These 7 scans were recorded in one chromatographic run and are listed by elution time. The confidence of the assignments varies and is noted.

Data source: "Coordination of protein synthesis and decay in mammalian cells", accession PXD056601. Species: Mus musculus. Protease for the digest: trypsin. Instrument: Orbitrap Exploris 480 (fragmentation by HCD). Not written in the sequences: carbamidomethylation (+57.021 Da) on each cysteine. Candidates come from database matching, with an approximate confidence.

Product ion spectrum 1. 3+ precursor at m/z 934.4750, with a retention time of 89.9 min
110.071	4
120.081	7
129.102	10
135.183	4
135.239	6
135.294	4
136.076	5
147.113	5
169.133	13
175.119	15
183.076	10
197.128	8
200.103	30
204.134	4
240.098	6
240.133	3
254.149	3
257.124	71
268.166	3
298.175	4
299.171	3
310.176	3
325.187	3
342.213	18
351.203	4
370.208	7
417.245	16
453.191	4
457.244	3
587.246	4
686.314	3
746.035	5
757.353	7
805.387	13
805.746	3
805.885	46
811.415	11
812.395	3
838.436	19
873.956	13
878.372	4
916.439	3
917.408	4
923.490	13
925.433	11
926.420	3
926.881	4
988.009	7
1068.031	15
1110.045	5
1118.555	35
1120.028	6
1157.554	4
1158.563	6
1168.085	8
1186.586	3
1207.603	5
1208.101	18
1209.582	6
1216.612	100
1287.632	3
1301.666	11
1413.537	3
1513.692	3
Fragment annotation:
m/z 1216.612: y20++
m/z 257.124: b3
m/z 1118.555: y18++
m/z 200.103: b2
m/z 838.436: y13++
m/z 342.213: a4
m/z 1208.101: y20-NH3++
m/z 417.245: y3
m/z 1068.031: y17++
m/z 175.119: y1
m/z 873.956: y14++
m/z 923.490: y15++
m/z 169.133: internal-PV-CO
m/z 1301.666: y22++
m/z 183.076: b2-NH3
m/z 1168.085: y19++
m/z 197.128: internal-PV
m/z 988.009: y16++
m/z 120.081: immonium F
m/z 370.208: b4
m/z 240.098: b3-NH3
m/z 1207.603: y20-H2O++
m/z 1110.045: y18-NH3++
m/z 298.175: internal-PVT
m/z 110.071: immonium H
m/z 587.246: internal-PVTCE
m/z 268.166: internal-GLP
m/z 299.171: internal-QGL
m/z 686.314: internal-PVTCEV
Interpretation: AQGLPVTCEVAPHHLFLNREDLER - 99%
Matched intensity: 69% | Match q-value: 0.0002 | Protein: Multifunctional protein CAD (Cad, B2RQC6) | Protein positions: 1629-1652 | Taxon: Mus musculus

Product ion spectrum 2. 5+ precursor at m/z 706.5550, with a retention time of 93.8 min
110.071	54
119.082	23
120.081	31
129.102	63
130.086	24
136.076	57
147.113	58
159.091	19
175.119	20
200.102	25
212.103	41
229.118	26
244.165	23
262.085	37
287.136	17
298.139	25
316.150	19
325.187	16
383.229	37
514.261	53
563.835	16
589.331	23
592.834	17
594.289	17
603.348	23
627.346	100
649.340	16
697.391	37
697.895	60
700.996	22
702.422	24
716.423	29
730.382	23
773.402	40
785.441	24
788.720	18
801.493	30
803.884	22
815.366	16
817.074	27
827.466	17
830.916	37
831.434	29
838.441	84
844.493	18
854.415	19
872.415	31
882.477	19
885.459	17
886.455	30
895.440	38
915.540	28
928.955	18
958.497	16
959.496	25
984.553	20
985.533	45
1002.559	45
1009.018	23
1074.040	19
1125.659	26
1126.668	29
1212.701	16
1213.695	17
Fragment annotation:
m/z 627.346: b5
m/z 838.441: b7
m/z 110.071: immonium H
m/z 514.261: b4
m/z 773.402: y12++
m/z 120.081: immonium F
m/z 817.074: y20+++
m/z 1009.018: y16++
m/z 175.119: y1
m/z 882.477: y7
m/z 885.459: y14-NH3++
m/z 958.497: y15++
m/z 325.187: internal-LPN
Interpretation: IREDLPNLESSEETEQINKHFHNTLEHLR - 90%
Matched intensity: 26% | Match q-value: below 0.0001 | Protein: Vacuolar protein sorting-associated protein 35 (Vps35, Q9EQH3) | Protein positions: 750-778 | Taxon: Mus musculus

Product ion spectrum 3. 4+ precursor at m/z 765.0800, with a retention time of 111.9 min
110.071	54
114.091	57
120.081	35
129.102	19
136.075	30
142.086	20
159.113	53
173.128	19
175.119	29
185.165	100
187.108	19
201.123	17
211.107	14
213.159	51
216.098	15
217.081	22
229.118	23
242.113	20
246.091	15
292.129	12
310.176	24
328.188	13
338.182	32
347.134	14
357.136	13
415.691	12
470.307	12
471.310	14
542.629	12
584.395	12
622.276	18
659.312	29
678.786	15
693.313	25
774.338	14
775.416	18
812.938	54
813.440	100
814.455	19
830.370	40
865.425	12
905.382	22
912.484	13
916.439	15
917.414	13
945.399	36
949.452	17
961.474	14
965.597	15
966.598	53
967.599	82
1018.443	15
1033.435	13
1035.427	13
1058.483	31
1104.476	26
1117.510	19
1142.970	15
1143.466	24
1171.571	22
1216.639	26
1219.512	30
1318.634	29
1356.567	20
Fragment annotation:
m/z 114.091: a1
m/z 110.071: immonium H
m/z 1058.483: b10-H2O
m/z 1219.512: y10
m/z 136.075: immonium Y
m/z 175.119: y1
m/z 659.312: y5
m/z 1104.476: y9
m/z 1143.466: y19++ M+1
m/z 310.176: b3-H2O
m/z 229.118: b2
m/z 905.382: y7
m/z 1356.567: y11
m/z 142.086: b1
m/z 201.123: a2
m/z 1142.970: y19++
m/z 678.786: y11++
m/z 211.107: b2-H2O
m/z 774.338: y6
m/z 1033.435: y8
m/z 328.188: b3
Interpretation: (ac)-VSVMNTVDTSHEDMIHDAQMDYYGTR - 90%
Matched intensity: 31% | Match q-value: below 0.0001 | Protein: Protein SEC13 homolog (Sec13, Q9D1M0) | Protein positions: 2-27 | Taxon: Mus musculus
Apparently also in the isolation window: VIVTSESGVRADDPNSIFLIDHAWTCR (4+, m/z 765.38): b2 213.159, y4 622.276, y5 693.313, y6 830.370, y7 945.399, y9 1171.571, y10 1318.634

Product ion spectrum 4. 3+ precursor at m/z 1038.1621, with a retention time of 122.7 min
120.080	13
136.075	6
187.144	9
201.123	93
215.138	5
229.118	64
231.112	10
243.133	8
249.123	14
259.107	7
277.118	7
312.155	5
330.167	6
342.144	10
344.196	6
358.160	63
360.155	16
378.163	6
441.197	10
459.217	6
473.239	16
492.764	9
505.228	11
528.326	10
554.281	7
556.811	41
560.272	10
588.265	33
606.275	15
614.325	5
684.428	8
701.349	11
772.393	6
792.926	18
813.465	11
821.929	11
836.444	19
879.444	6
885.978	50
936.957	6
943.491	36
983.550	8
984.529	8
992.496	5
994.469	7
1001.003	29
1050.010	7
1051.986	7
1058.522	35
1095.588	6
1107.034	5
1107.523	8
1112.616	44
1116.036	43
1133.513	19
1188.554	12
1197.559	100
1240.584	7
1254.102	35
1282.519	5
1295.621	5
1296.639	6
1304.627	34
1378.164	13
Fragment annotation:
m/z 1197.559: y20++
m/z 201.123: a2
m/z 229.118: b2
m/z 358.160: b3
m/z 885.978: y15++
m/z 1112.616: y9
m/z 1116.036: y19++
m/z 556.811: y9++
m/z 943.491: y16++
m/z 1058.522: y18++
m/z 1254.102: y21++
m/z 1304.627: y22++
m/z 588.265: b5-H2O
m/z 1001.003: y17++
m/z 836.444: y14++
m/z 792.926: y13++
m/z 360.155: internal-EFT-H2O
m/z 473.239: internal-PFLD
m/z 606.275: b5
m/z 249.123: internal-FT
m/z 1378.164: y23++
m/z 120.080: immonium F
m/z 1188.554: y20-H2O++
m/z 701.349: b6-H2O
m/z 505.228: b4
m/z 813.465: y6
m/z 231.112: internal-FT-H2O
m/z 528.326: y4
m/z 187.144: internal-TI-CO
m/z 1107.523: y19-NH3++
m/z 243.133: internal-LE
m/z 684.428: y5
m/z 1050.010: y18-NH3++
m/z 277.118: internal-EF
m/z 259.107: internal-EF-H2O
m/z 1095.588: y9-NH3
m/z 136.075: immonium Y
m/z 330.167: a3
m/z 378.163: internal-EFT
m/z 215.138: internal-TI
m/z 1295.621: y22-H2O++
m/z 992.496: y17-NH3++
m/z 1107.034: y19-H2O++
m/z 614.325: y10++
Interpretation: DLEFTIYDDDDVSPFLDGLEERPQRK - 99%
Matched intensity: 86% | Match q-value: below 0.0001 | Protein: Proteasome subunit alpha type-1 (Psma1, Q9R1P4) | Protein positions: 218-243 | Taxon: Mus musculus

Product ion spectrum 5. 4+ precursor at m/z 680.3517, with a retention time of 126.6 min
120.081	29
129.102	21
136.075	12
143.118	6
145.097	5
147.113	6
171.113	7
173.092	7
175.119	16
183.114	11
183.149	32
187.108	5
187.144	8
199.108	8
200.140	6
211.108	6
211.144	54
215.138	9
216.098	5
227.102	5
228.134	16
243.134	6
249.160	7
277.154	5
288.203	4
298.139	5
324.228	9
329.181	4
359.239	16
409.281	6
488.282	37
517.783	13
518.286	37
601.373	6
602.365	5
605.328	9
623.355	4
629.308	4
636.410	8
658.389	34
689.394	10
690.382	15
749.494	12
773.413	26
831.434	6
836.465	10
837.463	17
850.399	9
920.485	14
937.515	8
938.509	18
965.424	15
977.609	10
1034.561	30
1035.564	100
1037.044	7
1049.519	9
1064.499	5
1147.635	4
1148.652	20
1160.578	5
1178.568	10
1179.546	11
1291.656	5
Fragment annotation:
m/z 488.282: y4
m/z 658.389: y6
m/z 120.081: immonium F
m/z 773.413: y7
m/z 359.239: y3
m/z 175.119: y1
m/z 228.134: b2
m/z 920.485: y8
m/z 1178.568: y10
m/z 1049.519: y9
m/z 601.373: y5
m/z 831.434: y14++
m/z 211.108: b2-NH3
m/z 200.140: a2
m/z 1291.656: y11
m/z 288.203: y2
m/z 329.181: b3
Interpretation: LNTAEDAKDVIKEIEEFDGLEALR - 99%
Matched intensity: 28% | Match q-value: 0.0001 | Protein: Ran GTPase-activating protein 1 (Rangap1, P46061) | Protein positions: 32-55 | Taxon: Mus musculus

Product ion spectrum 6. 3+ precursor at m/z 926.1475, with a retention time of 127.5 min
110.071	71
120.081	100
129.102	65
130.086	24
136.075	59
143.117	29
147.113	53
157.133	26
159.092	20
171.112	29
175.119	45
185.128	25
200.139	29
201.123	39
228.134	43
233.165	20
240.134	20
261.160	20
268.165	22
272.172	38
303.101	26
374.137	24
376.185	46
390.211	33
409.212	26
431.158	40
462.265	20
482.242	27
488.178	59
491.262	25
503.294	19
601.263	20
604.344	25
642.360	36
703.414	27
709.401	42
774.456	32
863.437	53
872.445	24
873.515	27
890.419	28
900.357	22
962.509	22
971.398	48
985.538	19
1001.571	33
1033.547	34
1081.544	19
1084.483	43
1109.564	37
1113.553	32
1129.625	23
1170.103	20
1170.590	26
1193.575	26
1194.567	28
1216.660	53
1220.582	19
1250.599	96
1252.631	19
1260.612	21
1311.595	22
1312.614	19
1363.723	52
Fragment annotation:
m/z 120.081: immonium F
m/z 110.071: immonium H
m/z 129.102: y1-H2O
m/z 147.113: y1
m/z 642.360: y6
m/z 1001.571: y18++
m/z 872.445: y8
m/z 130.086: y1-NH3
m/z 601.263: b11-NH3++
m/z 985.538: y9
Interpretation: GPPQHEEICLGLFTLVLTEPAQAQK - 60%
Apparently also in the isolation window: LFDIFSQQVATVIQSR (2+, m/z 926.50): y1 175.119, b2 261.160, y3 390.211, y4 503.294, y6 703.414, y7 774.456, y8 873.515

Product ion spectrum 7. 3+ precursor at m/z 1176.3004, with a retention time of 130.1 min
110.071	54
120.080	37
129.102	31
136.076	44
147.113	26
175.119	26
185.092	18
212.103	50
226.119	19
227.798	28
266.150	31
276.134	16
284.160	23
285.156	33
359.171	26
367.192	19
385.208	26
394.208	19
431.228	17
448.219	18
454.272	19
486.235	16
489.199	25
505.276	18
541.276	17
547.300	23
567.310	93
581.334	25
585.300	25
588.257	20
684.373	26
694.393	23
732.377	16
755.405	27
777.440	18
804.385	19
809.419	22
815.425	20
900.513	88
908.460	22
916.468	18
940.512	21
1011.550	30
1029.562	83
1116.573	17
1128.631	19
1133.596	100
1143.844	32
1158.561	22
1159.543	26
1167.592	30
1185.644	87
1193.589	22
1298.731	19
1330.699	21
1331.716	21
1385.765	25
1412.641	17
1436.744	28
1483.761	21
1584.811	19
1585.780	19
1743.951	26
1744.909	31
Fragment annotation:
m/z 900.513: y8
m/z 1185.644: y11
m/z 1029.562: b10
m/z 136.076: immonium Y
m/z 120.080: immonium F
m/z 266.150: internal-PSV-H2O
m/z 129.102: y1-H2O
m/z 1011.550: b10-H2O
m/z 385.208: internal-TPSV
m/z 684.373: y13-H2O++
m/z 147.113: y1
m/z 359.171: internal-PNF
m/z 585.300: internal-PVYAPG
m/z 581.334: b6-H2O
m/z 1385.765: y13
m/z 284.160: internal-PSV
m/z 1330.699: b13
m/z 940.512: b9-H2O
m/z 815.425: y15-NH3++
m/z 1298.731: y12
m/z 1128.631: y10
m/z 226.119: internal-APG
m/z 431.228: internal-PVYA
m/z 486.235: internal-PGFPS
Interpretation: LTPSVTPVYAPGFPSVVAPNFSLGVEPNSLQTLK - 90%
Matched intensity: 42% | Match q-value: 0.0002 | Protein: Dystonin (Dst, Q91ZU6) | Protein positions: 547-580 | Taxon: Mus musculus